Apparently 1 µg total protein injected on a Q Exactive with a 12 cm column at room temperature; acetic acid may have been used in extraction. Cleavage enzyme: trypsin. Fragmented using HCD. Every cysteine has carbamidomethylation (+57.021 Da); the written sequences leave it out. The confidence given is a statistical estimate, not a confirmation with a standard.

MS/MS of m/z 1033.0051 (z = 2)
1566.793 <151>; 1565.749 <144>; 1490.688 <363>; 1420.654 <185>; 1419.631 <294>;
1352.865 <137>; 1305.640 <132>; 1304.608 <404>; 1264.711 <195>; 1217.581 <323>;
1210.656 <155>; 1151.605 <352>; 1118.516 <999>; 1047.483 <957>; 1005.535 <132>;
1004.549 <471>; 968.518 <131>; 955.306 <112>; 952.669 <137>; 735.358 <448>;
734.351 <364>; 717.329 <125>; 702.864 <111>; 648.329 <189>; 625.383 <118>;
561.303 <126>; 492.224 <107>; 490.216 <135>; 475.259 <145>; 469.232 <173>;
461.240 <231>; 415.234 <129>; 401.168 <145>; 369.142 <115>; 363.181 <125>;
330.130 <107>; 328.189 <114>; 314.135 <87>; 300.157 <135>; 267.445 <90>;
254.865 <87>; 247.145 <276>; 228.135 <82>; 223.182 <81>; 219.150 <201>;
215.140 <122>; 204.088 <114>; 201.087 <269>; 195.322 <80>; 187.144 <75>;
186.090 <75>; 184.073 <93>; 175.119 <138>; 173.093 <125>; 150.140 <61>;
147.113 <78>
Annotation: y1+ = 147.113 | y5+ = 561.303 | y6+ = 648.329 | y7+ = 735.358 | y10+ = 1004.549 | y11+ = 1151.605 | y12+ = 1264.711 | b2+ = 201.087 | b3+ = 330.130 | b4+ = 401.168 | b11+ = 1118.516 | a2+ = 173.093 | EAV internal = 300.157
Rank 1: AEEAVDDALFGLVSSNSNVK 0.90
PTMs: none; Calculated mass: 2064.0011 Da; Error: -2.7 ppm; Matched intensity: 33%; Cleavages seen: 11 of 19; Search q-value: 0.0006; Order not fixed by the main ion series: A1-E2, V5-A8, L12-V13, N16-V19
Apparently also in the isolation window: FVVDLADSVAPTDIEEGMR (2+), giving y1+ = 175.119 | b2+ = 247.145 | y3+ = 363.181 | b4+ = 461.240 | y4+ = 492.224 | y6+ = 734.351 | y9+ = 1047.483 | y11+ = 1217.581 | y14+ = 1490.688